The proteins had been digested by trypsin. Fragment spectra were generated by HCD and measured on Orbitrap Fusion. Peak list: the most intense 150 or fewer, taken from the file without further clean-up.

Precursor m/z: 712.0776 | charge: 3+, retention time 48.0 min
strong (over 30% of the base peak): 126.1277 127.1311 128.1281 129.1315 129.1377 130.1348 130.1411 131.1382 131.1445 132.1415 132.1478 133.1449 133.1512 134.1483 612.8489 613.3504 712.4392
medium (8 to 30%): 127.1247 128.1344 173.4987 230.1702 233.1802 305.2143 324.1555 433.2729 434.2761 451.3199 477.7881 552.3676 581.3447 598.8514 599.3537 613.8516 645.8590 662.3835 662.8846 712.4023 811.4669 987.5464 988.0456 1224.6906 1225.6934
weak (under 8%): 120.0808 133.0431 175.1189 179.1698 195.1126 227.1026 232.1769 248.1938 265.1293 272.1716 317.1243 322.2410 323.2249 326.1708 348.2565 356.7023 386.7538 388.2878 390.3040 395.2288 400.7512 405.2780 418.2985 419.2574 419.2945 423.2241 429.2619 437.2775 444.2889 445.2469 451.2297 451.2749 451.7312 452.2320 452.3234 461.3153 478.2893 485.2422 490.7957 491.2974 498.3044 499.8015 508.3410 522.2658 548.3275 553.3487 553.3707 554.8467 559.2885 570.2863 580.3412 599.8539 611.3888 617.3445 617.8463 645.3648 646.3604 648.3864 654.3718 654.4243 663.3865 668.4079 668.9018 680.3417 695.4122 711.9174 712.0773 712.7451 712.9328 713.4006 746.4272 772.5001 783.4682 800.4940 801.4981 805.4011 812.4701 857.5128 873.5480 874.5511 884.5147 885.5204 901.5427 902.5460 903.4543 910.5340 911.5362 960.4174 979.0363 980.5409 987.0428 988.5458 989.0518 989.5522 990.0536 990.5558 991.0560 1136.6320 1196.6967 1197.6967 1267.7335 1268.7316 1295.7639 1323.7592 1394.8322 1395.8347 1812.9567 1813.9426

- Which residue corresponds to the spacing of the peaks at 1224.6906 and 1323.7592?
  The step is 99.0686; valine (V) has residue mass 99.0684 and matches it.

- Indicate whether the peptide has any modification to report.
  Yes. On the peptide: a TMTpro tag on the N-terminus, carbamidomethylation on C11 and a TMTpro tag on K13.

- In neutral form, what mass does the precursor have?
  2133.211 Da; that is (m/z − 1.00728) times 3.

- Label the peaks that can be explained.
  y1 +K[TMTpro] at 451.3199, y2 +T at 552.3676, y3^2 +C[Carbamidomethyl] at 356.7023, y4 +V at 811.4669, y5 +V at 910.5340, y7 +PE at 1136.6320, y8^2 +P at 617.3445, b1 +[TMTpro]-R at 461.3153, b4 +PLE at 800.4940, b4^2 at 400.7512, b5 +T at 901.5427, b5^2 at 451.2749, b6^2 +P at 499.8015, b7^2 +P at 548.3275, b8 +E at 1224.6906, b8^2 at 612.8489, b9 +V at 1323.7592, b9^2 at 662.3835, b3-NH3 at 654.4243, b4-NH3 at 783.4682, b5-NH3 at 884.5147, b6-H2O^2 at 490.7957, a4 at 772.5001, a5 at 873.5480, a8 at 1196.6967, a9 at 1295.7639, p^3 at 712.0773, internal-PPE at 324.1555, internal-PEV at 326.1708, internal-PPEV at 423.2241, Imm-C(cam) at 133.0431, tag ion at 305.2143, tag reporter at 126.1277, tag reporter at 127.1247, tag reporter at 127.1311, tag reporter at 128.1281, tag reporter at 128.1344, tag reporter at 129.1315, tag reporter at 129.1377, tag reporter at 130.1348, tag reporter at 130.1411, tag reporter at 131.1382, tag reporter at 131.1445, tag reporter at 132.1415, tag reporter at 132.1478, tag reporter at 133.1449, tag reporter at 133.1512, tag reporter at 134.1483, y1 isotope at 452.3234, b6-H2O^2 isotope at 491.2974, y2 isotope at 553.3707, b8^2 isotope at 613.3504, b8^2 2nd isotope at 613.8516, y8^2 isotope at 617.8463, b9^2 isotope at 662.8846, b9^2 2nd isotope at 663.3865, b4 isotope at 801.4981, y4 isotope at 812.4701, a5 isotope at 874.5511, b5-NH3 isotope at 885.5204, b5 isotope at 902.5460, y5 isotope at 911.5362, a8 isotope at 1197.6967, b8 isotope at 1225.6934

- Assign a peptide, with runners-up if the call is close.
  [TMTpro]-RPLETPPEVVC[Carbamidomethyl]TK[TMTpro]
Confidence: 99%